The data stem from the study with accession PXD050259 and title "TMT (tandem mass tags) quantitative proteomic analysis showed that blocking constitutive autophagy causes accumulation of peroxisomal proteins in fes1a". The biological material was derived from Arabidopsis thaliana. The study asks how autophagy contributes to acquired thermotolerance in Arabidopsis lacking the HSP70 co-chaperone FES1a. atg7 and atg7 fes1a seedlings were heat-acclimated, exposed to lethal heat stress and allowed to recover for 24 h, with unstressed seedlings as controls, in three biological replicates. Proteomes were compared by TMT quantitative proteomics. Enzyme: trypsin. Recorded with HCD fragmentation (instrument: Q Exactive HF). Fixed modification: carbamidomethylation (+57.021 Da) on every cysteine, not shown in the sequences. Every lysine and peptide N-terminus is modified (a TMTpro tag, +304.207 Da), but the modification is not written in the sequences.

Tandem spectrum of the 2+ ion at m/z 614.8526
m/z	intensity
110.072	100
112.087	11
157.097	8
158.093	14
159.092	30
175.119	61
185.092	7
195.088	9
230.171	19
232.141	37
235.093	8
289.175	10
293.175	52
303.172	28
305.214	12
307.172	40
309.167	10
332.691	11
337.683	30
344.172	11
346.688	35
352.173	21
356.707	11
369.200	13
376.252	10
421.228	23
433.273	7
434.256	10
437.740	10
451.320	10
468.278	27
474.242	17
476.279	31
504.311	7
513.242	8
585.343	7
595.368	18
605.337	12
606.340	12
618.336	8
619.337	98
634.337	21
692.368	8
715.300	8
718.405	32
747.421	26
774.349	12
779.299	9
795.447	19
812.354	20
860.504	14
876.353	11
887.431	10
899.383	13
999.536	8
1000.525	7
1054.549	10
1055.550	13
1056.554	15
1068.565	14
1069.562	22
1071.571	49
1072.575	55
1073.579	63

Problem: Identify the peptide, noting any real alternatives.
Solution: EAELIHGR - confident

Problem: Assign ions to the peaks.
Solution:
imm(H) 110.07
imm(R-NH3) 112.09
y1-NH3 158.09
y1 175.12
y2 232.14
intact tag 305.21
y3-NH3 352.17
y3 369.20
b1 434.26
y5 595.37
parent-NH3++ 606.34
b3 634.34
b4 747.42
y7 795.45
b5 860.50

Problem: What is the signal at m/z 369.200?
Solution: It is y3 at m/z 369.200: the last 3 residues (HGR), charge 1+.